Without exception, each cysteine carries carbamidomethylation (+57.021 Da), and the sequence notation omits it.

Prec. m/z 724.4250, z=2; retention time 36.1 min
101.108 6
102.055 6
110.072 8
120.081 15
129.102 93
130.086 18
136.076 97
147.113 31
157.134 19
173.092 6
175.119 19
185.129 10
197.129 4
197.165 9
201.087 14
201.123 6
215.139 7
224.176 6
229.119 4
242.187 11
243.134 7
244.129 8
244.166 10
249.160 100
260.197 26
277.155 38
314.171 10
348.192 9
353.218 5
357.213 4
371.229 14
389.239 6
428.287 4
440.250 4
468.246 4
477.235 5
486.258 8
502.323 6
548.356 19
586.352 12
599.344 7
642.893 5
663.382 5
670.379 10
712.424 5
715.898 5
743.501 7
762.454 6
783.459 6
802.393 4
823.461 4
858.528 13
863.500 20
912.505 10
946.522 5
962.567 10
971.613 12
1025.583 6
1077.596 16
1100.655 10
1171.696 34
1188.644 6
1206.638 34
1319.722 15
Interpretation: YIAEIDKLIEIK
Confidence: confident, 99%
Close rivals: nothing close
Mods: none
Elemental formula: C68H114N14O20
Theoretical neutral mass: 1446.8334 Da
Precursor error: +1.4 ppm
Share of listed intensity explained: 69%
Source protein: Ribosome-recycling factor (frr, A3DE56)
Residues: 165-176
Protein's organism: Acetivibrio thermocellus
Precursor neutral mass: 1446.835 Da
Assignments:
ion	m/z
immonium K	101.108
immonium E	102.055
y1-H2O	129.102
y1-NH3	130.086
immonium Y	136.076
y1	147.113
IA-CO internal	157.134
AE-CO internal	173.092
IA internal	185.129
AE internal	201.087
ID-CO internal	201.123
EI-CO internal	215.139
ID internal	229.119
EI internal	243.134
DK internal	244.129
a2	249.160
y2	260.197
b2	277.155
IAE internal	314.171
b3	348.192
IDK internal	357.213
y3-H2O	371.229
y3	389.239
b4	477.235
y4	502.323
y10 2+	586.352
y11 2+	642.893
y6	743.501
y7	858.528
b8	946.522
y8	971.613
y9	1100.655
y10	1171.696
b10	1188.644
Probable co-eluting peptide: KLEDVTVDFLIR [z=2] - y1 175.119, b2 242.187, b4 486.258, y4 548.356, y5 663.382, y6 762.454, y7 863.500, y8 962.567, y9 1077.596, y10 1206.638, y11 1319.722

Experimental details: Sample conditions: organism: SEM1b microbial consortium (Ruminiclostridium thermocellum, Coprothermobacter proteolyticus, Methanothermobacter thermautotrophicus and others); material: cells from culture; medium: spruce cellulose medium; time: 13 h. Proteolysis: trypsin. MS instrument: Q Exactive | fragmentation: HCD.